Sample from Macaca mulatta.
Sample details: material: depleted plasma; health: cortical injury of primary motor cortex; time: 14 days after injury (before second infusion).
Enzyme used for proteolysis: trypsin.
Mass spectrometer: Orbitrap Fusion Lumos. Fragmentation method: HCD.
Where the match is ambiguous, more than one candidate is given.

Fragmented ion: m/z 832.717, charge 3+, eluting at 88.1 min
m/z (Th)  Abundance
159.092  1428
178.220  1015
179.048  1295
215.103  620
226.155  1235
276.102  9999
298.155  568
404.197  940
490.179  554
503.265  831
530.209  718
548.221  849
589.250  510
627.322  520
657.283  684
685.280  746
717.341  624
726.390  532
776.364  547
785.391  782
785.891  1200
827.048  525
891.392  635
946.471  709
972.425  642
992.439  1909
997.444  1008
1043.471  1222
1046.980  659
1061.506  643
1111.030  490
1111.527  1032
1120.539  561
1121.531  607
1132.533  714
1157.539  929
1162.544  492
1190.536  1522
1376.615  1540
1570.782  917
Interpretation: C[Pyro-carbamidomethyl]FKEHSSLAFWKTDASDVKPC[Carbamidomethyl] (70%) / something unlisted (30%)
Ions assigned:
m/z 179.048: y1 +C[Carbamidomethyl]
m/z 276.102: y2 +P
m/z 404.197: y3 +K
m/z 503.265: y4 +V
m/z 776.364: y7 +ASD
m/z 891.392: y8 +D
m/z 992.439: y9 +T
m/z 1120.539: y10 +K
m/z 548.221: b4
m/z 685.280: b5 +H
m/z 972.425: b8 +SSL
m/z 1043.471: b9 +A
m/z 1190.536: b10 +F
m/z 1376.615: b11 +W
m/z 997.444: b17^2+
m/z 1046.980: b18^2+ +V
m/z 1111.030: b19^2+ +K
m/z 530.209: b4-H2O
m/z 657.283: a5
m/z 1162.544: a10
m/z 827.048: parent-NH3^3+
m/z 215.103: internal-DV
m/z 226.155: internal-KP
m/z 159.092: imm. W
m/z 1111.527: b19^2+ iso1